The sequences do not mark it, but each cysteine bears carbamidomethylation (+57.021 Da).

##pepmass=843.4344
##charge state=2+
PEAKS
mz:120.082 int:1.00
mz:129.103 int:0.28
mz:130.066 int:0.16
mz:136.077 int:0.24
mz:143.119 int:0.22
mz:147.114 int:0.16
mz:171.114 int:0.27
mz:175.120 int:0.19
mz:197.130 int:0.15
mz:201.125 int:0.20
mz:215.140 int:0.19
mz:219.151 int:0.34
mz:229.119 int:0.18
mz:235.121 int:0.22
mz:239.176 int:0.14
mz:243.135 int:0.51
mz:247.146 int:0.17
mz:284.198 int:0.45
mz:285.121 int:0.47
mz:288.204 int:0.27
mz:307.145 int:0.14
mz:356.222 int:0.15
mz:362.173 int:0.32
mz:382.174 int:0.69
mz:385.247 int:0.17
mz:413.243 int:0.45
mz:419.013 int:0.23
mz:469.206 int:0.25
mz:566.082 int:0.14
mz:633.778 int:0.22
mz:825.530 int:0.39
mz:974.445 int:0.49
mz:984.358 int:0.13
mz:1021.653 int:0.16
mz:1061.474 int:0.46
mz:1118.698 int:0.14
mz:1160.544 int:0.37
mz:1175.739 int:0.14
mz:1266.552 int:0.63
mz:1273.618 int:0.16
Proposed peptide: GLLEIVSPNFFSPHE
ID confidence: 99%
Molecular formula: C79H116N18O23; Error: +4.8 ppm; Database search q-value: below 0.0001; Observed mass: 1684.854 Da
Interpreted peaks: 120.082 = imm(F), 143.119 = a_2, 171.114 = b_2, 215.140 = internal LE-CO, 235.121 = internal PH, 243.135 = internal LE, 284.198 = b_3, 285.121 = y_2, 356.222 = internal LLE, 382.174 = y_3, 385.247 = a_4, 413.243 = b_4, 469.206 = y_4, 974.445 = y_8, 1061.474 = y_9, 1160.544 = y_10, 1273.618 = y_11

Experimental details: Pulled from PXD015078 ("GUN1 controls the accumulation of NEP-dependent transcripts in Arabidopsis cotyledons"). The sample derives from Arabidopsis thaliana. Soluble proteins from ground 6 DAS seedlings in HEPES buffer, short SDS-PAGE, in-gel trypsin digestion; nanoLC on a 40 cm C18 column, 60 min gradient, Q Exactive HF DDA (top 30). Sample details: strain: Col-0; genotype: wild type; material: seedlings (cotyledons); treatment: lincomycin; time: 6 days after sowing; extract: soluble protein fraction. Protein cleavage by trypsin.